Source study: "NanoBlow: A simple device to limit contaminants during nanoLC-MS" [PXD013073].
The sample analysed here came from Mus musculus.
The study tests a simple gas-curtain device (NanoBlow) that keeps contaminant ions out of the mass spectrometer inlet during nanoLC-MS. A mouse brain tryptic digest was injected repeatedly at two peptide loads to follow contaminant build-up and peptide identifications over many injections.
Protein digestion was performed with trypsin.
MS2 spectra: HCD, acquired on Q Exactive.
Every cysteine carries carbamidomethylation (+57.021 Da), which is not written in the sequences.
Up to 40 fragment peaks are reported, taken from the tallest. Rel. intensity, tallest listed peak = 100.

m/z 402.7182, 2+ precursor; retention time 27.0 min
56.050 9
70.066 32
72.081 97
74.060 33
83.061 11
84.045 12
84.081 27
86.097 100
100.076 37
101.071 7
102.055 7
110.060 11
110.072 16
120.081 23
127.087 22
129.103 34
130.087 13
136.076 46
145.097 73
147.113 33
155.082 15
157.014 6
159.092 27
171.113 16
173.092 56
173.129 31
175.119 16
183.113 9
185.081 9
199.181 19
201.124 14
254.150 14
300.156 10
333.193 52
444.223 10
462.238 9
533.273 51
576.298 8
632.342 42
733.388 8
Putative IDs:
- ATVAEWK	99%
PTMs: none
Precursor error: +5.1 ppm
Protein match: Spectrin beta chain (Sptbn2, Q68FG2)
Taxon: Mus musculus
Neutral mass: 803.422 Da
Labelled peaks: 72.08 immonium V | 74.06 immonium T | 84.05 immonium E-H2O | 84.08 immonium K-NH3 | 102.06 immonium E | 129.10 y1-H2O | 130.09 y1-NH3 | 145.10 a2 | 147.11 y1 | 155.08 b2-H2O | 159.09 immonium W | 171.11 internal-VA | 173.09 b2 | 173.13 internal-TV-CO | 183.11 internal-TV-H2O | 201.12 internal-TV | 254.15 b3-H2O | 300.16 internal-VAE | 333.19 y2 | 444.22 y3-H2O | 462.24 y3 | 533.27 y4 | 632.34 y5 | 733.39 y6